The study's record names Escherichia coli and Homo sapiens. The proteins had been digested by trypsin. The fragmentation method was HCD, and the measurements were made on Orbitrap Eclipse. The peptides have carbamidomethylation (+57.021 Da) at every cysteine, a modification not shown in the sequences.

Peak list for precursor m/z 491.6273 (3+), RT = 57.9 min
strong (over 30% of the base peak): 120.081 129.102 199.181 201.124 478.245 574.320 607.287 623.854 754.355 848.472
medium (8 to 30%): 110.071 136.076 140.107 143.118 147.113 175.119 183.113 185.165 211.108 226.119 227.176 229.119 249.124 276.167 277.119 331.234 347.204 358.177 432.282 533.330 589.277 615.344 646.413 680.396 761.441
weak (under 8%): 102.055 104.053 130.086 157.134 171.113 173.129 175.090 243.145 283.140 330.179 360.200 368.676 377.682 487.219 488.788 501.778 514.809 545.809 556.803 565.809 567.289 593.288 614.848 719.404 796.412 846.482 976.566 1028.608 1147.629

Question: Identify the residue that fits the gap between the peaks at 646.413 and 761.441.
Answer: Here the gap is 115.028, a match for aspartate (D) with its residue mass of 115.027.

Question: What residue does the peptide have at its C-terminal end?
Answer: Lysine [K].

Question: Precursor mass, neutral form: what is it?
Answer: M = (m/z − 1.00728) × 3 = 1471.860 Da.

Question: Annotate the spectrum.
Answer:
* 147.113 = y1 +K
* 331.234 = y2 +K(prop)
* 432.282 = y3 +T
* 533.330 = y4 +T
* 646.413 = y5 +L
* 761.441 = y6 +D
* 848.472 = y7 +S
* 976.566 = y8 +K
* 488.788 = y8^2+
* 545.809 = y9^2+ +N
* 1147.629 = y10 +G
* 574.320 = y10^2+
* 623.854 = y11^2+ +V
* 680.396 = y12^2+ +L
* 227.176 = b2 +LL
* 129.102 = y1-18
* 130.086 = y1-17
* 565.809 = y10-17^2+
* 614.848 = y11-18^2+
* 615.344 = y11-17^2+
* 199.181 = a2
* 330.179 = internal-NKS

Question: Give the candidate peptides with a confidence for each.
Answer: {"LLVGNKSDLTTK(prop)K": "90%"}

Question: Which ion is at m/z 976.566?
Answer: The ion observed at m/z 976.566 is y8. It represents the last 8 residues (KSDLTTKK), charge 1+.

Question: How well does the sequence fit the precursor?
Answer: Calc. m/z 491.6276, error -0.6 ppm.

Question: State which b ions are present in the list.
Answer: b2.

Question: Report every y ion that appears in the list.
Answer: y1, y2, y3, y4, y5, y6, y7, y8, y9, y10, y11 and y12.